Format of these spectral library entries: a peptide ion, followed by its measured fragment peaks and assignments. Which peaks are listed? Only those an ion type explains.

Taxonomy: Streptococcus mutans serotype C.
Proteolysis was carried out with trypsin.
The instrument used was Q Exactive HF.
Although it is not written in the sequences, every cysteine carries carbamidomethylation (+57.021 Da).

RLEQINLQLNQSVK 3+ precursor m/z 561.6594
129.102/745 <y1-H2O>,
130.086/208 <y1-NH3>,
147.112/305 <y1>,
187.107/109 <int(SV)>,
200.139/177 <int(IN-CO)>,
228.134/241 <int(IN)>,
242.150/66 <int(QI)>,
243.110/65 <int(NQ)>,
333.213/135 <y3>,
356.192/123 <int(QIN)>,
382.208/57 <b3-NH3>,
399.235/282 <b3>,
527.290/1000 <b4>,
575.314/278 <y5>,
612.381/159 <a5>,
640.377/331 <b5>,
688.399/505 <y6>,
726.423/116 <a6>,
754.420/682 <b6>,
799.428/146 <y7-NH3>,
816.459/208 <y7>,
839.505/53 <a7>,
867.497/129 <b7>,
929.531/143 <y8>
Certainty: fairly confident, 90%

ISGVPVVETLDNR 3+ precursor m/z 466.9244
102.055/242 <imm E>,
112.087/84 <imm R-NH3>,
158.092/149 <y1-NH3>,
173.129/124 <a2>,
175.119/899 <y1>,
201.123/318 <b2>,
240.134/154 <b3-H2O>,
244.129/87 <int(SGV)>,
258.143/156 <b3>,
272.135/179 <y2-NH3>,
289.162/1000 <y2>,
296.194/210 <int(VPV)>,
329.217/292 <a4>,
357.211/235 <b4>,
404.188/376 <y3>,
454.266/241 <b5>,
517.273/196 <y4>,
525.341/105 <a6>,
553.335/270 <b6>,
618.319/712 <y5>,
729.354/232 <y6-H2O>,
747.361/613 <y6>,
828.416/186 <y7-H2O>,
846.428/302 <y7>
Certainty: confident, 99%

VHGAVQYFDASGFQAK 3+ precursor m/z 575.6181
120.081/1000 <imm F>,
129.066/29 <int(GA)>,
129.102/67 <y1-H2O>,
130.086/33 <y1-NH3>,
136.076/761 <imm Y>,
147.113/46 <y1>,
159.076/59 <int(AS)>,
187.071/31 <int(DA)>,
195.087/30 <int(HG)>,
218.150/87 <y2>,
228.134/45 <int(VQ)>,
235.107/40 <int(FD-CO)>,
237.135/189 <b2>,
263.102/114 <int(FD)>,
266.125/47 <int(HGA)>,
276.134/58 <int(FQ)>,
283.143/82 <int(YF-CO)>,
292.129/51 <int(QY)>,
294.155/95 <b3>,
296.663/50 <b6++>,
311.136/27 <int(YF)>,
328.197/82 <y3-H2O>,
329.182/99 <y3-NH3>,
333.155/53 <int(GFQ)>,
337.197/48 <a4>,
346.209/85 <y3>,
356.192/27 <int(GAVQ)>,
365.193/243 <b4>,
420.185/41 <int(SGFQ)>,
426.166/55 <int(YFD)>,
436.267/75 <a5>,
464.261/321 <b5>,
550.298/214 <y5>,
564.326/60 <a6>,
592.320/559 <b6>,
637.330/310 <y6>,
708.367/289 <y7>,
727.388/96 <a7>,
738.360/65 <b7-NH3>,
755.383/363 <b7>,
805.381/47 <y8-H2O>,
806.372/38 <y8-NH3>,
823.394/443 <y8>,
970.460/116 <y9>,
1017.481/47 <b9>
Certainty: confident, 99%